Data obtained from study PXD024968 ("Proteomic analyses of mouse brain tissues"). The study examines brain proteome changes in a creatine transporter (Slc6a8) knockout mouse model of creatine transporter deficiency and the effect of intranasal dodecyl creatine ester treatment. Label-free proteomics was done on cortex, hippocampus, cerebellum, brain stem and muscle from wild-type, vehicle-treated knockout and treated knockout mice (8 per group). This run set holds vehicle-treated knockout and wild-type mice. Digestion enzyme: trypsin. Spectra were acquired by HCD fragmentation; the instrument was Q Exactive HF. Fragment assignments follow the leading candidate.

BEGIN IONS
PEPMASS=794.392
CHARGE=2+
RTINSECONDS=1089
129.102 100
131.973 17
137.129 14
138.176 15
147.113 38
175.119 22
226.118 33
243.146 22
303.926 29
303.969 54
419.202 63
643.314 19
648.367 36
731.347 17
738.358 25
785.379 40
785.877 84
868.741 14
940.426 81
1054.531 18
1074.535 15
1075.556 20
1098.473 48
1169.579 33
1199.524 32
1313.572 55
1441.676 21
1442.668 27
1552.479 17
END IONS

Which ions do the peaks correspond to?
y1-H2O (129.102) | y1 (147.113) | internal NK (243.146) | b3 (419.202) | y6 (648.367) | b6 (738.358) | prec-H2O++ (785.379) | prec-NH3++ (785.877) | b8 (940.426) | b10 (1098.473) | y11 (1169.579) | b11 (1199.524) | b12 (1313.572) | b13 (1441.676) | b13 iso1 (1442.668)

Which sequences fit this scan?
RFDGYVSDSATNKK 0.99

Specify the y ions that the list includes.
y1, y6 and y11.

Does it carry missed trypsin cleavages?
2, after R1 and K13.